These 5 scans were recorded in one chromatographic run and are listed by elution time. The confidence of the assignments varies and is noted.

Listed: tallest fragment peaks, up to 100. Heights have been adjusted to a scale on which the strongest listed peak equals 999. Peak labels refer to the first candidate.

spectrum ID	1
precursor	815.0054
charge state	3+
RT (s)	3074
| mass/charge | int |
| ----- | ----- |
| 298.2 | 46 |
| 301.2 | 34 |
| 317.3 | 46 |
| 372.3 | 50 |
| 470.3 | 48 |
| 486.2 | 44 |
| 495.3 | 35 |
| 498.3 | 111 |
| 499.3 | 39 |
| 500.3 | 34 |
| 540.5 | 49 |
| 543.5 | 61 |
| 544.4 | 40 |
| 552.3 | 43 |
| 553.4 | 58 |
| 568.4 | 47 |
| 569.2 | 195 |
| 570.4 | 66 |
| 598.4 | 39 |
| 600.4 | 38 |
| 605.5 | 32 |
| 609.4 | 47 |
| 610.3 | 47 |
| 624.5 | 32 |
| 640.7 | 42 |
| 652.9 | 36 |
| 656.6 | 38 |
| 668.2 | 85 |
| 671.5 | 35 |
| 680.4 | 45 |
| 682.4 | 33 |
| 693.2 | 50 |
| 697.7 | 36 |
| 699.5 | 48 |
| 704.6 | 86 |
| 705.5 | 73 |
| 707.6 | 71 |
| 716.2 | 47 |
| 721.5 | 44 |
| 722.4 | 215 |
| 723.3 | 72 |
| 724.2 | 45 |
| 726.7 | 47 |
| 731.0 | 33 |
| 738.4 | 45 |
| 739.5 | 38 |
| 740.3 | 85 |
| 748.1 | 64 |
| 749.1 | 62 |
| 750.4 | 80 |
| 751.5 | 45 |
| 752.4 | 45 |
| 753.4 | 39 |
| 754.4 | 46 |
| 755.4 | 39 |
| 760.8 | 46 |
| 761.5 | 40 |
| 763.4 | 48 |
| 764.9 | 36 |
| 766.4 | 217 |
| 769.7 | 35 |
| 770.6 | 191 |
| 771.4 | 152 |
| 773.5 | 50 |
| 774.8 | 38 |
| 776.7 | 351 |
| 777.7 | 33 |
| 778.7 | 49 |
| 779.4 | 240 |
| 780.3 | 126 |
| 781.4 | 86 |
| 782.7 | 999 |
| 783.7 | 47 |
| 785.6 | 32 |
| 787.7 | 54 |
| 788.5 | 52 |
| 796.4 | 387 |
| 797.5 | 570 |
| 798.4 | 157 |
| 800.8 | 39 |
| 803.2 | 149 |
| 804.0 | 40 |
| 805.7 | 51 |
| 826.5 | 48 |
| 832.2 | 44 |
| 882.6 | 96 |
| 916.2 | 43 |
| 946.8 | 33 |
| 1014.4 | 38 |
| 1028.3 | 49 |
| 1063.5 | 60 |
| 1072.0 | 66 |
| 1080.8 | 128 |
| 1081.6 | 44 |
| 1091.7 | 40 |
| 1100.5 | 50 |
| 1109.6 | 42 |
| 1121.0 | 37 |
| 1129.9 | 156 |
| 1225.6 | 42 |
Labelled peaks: nothing assigned
Leading candidate: unidentified
Neutral mass: 2441.994 Da

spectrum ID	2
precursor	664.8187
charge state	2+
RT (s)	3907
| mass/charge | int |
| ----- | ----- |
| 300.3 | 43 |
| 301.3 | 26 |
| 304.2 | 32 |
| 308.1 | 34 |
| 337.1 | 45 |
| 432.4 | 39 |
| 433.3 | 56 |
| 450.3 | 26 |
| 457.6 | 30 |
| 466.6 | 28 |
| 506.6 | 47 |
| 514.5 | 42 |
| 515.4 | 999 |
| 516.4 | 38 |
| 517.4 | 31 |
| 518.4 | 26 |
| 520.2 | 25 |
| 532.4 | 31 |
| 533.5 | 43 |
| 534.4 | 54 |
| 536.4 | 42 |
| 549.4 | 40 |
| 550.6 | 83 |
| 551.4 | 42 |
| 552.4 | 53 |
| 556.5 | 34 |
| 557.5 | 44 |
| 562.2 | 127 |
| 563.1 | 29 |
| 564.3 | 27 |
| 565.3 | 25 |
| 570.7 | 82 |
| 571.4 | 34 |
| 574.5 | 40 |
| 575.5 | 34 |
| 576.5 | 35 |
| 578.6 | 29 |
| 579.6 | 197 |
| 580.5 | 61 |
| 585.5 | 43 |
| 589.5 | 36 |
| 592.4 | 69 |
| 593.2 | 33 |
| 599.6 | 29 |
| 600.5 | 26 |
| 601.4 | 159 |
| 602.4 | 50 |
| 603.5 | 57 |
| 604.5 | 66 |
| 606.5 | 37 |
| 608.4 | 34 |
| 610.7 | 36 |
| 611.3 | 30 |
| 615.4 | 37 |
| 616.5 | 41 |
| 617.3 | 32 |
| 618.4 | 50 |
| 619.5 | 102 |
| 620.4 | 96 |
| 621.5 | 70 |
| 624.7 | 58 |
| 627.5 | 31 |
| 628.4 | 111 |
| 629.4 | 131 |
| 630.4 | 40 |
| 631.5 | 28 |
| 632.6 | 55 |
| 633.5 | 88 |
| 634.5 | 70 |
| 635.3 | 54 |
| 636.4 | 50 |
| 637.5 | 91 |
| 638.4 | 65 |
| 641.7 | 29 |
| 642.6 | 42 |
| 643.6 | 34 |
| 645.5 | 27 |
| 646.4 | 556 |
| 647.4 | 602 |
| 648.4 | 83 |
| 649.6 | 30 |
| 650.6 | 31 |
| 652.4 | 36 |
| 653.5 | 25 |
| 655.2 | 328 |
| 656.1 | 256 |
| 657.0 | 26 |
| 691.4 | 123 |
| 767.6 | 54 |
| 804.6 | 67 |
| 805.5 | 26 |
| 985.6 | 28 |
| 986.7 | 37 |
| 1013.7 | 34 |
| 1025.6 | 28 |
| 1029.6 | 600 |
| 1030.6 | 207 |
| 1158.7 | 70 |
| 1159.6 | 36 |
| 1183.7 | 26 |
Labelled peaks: b3 300.3 | y2 304.2 | y3 433.3 | y8^2+ 515.4 | y4 562.2 | y4 isotope 563.1 | y10^2+ 629.4 | y5 691.4 | b7 767.6 | b9 1025.6 | y8 1029.6 | y8 isotope 1030.6 | y9 1158.7 | y9 isotope 1159.6
Leading candidate: AVEPQLQ[Deamidated]EEER
Confidence in the match: 0.99
Modifications: deamidation on Q7 | Precursor mass error: -2.1 ppm | Bond coverage: 7 of 10 | Protein match: Phospholipid transfer protein (PLTP, P55058) | Neutral mass: 1327.623 Da

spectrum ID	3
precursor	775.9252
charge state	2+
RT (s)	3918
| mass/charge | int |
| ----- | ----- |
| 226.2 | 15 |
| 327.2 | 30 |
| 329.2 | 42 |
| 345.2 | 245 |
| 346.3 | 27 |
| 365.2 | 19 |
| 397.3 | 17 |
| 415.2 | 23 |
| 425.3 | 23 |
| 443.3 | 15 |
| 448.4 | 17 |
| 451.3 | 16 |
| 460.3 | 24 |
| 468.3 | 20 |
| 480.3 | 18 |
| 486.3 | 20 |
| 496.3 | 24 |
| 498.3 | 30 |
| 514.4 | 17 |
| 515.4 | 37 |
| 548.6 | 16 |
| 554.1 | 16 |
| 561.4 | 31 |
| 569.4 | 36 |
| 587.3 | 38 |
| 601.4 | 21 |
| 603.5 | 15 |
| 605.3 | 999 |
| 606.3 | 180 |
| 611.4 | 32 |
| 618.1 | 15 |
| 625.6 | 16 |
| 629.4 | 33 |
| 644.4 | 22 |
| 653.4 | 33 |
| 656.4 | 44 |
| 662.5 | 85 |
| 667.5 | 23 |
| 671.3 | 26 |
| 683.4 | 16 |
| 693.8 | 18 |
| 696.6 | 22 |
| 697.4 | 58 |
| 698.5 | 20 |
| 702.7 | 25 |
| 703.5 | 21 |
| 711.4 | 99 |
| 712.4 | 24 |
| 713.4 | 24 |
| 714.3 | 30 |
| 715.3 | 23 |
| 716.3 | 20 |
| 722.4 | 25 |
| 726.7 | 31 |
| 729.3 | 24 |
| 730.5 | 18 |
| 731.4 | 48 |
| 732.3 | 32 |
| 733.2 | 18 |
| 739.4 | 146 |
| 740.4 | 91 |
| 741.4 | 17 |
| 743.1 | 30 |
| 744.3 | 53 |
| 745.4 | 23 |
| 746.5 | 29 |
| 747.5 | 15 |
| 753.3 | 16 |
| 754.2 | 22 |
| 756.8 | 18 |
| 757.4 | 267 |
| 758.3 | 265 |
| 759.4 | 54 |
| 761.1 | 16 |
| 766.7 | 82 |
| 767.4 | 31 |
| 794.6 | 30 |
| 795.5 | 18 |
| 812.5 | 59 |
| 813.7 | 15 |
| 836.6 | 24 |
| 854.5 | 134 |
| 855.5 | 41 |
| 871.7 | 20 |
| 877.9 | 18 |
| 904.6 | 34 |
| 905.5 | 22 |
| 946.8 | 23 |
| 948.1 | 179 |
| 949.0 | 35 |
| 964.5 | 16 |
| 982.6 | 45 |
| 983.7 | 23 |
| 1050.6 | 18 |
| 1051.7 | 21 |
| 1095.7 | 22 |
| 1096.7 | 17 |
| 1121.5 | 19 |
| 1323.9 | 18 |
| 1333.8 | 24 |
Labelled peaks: b3 327.2 | y3-H2O 329.2 | b5 569.4 | y5 611.4 | y12^2+ 662.5 | b6 697.4 | b6 isotope 698.5 | y7-NH3 722.4 | y7 739.4 | y7 isotope 740.4 | precursor-H2O^2+ 766.7 | b7-H2O 794.6 | b7 812.5 | b7 isotope 813.7 | y8 854.5 | y8 isotope 855.5 | y9 982.6 | y9 isotope 983.7 | y10 1095.7 | y10 isotope 1096.7 | b12 1333.8
Leading candidate: VKVELKN[Deamidated]GATYEAK
Confidence in the match: 0.99
Modifications: deamidation on N7 | Precursor mass error: +0.4 ppm | Bond coverage: 8 of 13 | Protein match: Serine protease HTRA1 (HTRA1, Q92743) | Neutral mass: 1549.836 Da

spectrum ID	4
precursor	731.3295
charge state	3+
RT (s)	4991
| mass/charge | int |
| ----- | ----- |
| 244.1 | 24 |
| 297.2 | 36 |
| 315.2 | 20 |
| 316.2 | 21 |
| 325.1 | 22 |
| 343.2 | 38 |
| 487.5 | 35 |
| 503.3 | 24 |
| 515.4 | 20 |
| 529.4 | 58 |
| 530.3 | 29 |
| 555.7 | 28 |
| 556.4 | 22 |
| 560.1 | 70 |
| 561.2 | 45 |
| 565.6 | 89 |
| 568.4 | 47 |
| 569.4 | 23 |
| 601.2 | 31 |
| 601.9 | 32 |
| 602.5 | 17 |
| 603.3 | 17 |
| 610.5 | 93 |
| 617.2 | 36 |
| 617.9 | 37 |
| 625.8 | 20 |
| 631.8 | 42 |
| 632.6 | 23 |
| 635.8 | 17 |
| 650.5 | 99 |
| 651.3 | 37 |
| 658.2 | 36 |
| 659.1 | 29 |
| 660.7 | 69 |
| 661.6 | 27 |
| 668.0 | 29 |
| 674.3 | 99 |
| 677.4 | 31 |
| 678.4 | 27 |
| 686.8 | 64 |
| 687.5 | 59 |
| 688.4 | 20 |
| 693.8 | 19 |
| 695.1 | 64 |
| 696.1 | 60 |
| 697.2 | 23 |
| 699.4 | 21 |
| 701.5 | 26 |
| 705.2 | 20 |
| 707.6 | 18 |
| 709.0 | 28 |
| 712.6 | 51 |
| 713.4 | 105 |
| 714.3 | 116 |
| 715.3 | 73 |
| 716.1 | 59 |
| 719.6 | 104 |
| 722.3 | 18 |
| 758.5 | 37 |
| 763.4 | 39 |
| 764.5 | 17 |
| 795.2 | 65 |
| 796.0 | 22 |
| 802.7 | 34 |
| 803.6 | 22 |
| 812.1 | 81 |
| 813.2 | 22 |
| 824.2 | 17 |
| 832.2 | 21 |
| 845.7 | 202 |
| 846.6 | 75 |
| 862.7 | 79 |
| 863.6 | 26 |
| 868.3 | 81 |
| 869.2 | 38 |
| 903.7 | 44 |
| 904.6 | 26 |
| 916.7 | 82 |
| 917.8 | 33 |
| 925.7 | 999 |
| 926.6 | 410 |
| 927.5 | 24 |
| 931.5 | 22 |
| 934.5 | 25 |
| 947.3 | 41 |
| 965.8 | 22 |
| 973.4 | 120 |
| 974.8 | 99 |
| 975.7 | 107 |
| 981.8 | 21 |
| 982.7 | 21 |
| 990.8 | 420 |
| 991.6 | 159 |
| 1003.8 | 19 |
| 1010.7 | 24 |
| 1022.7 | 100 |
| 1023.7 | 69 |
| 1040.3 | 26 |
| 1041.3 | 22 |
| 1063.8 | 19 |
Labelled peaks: b3 244.1 | b4 343.2 | b5 503.3 | y9^2+ 565.6 | b11^2+ 610.5 | y17^3+ 674.3 | y6 763.4 | y6 isotope 764.5 | y14^2+ 845.7 | y15-H2O^2+ 916.7 | y15^2+ 925.7 | y8 973.4 | y16^2+ 974.8
Leading candidate: GDAVC[Carbamidomethyl]TESGWRPLPSC[Carbamidomethyl]E[Methyl]EK
Confidence in the match: 0.45
Next best: GDAVC[Carbamidomethyl]TESGWRPLPSC[Carbamidomethyl]EE[Methyl]K (0.45); other (0.10)
Protein match: Complement factor H (CFH, P08603) | Neutral mass: 2190.967 Da

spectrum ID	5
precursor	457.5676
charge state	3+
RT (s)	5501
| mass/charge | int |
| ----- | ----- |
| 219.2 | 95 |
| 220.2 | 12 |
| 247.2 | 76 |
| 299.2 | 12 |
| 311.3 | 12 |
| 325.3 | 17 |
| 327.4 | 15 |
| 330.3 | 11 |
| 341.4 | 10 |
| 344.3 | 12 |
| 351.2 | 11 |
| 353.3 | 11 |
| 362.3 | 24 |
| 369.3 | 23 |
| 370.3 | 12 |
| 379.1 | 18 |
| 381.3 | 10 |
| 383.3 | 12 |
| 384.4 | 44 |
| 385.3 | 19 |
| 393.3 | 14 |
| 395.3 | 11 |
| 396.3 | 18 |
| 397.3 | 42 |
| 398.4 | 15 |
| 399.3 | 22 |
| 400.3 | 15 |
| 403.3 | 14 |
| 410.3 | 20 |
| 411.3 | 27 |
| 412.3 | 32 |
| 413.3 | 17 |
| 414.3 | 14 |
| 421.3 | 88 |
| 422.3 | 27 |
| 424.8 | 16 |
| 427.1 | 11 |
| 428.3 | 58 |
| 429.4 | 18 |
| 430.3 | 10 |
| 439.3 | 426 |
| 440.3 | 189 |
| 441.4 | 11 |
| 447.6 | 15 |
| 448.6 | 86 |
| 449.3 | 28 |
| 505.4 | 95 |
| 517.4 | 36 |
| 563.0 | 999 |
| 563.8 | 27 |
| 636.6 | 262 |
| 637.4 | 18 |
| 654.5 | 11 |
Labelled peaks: a2 or y5^3+ 219.2 | b2 247.2 | b3 362.3 | y6^2+ 384.4 | y7^2+ 448.6 | y8^2+ 505.4 | y4 517.4 | y9^2+ 563.0 | y10^2+ 636.6
Leading candidate: VFDLELHPAC[Propionamide]R
Confidence in the match: 0.70
Next best: other (0.30)
Neutral mass: 1369.681 Da

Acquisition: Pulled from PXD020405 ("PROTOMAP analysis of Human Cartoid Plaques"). Sample organism: Homo sapiens. The sample: material: carotid atherosclerotic plaque tissue; clinical group: carotid atherosclerosis; method: SDS-PAGE in-gel tryptic digest, label-free LC-MS/MS; fraction: gel band 11. The proteins underwent trypsin digestion. Fragment ions were generated by CID. Low-resolution MS/MS; allow 0.5 m/z on fragment masses.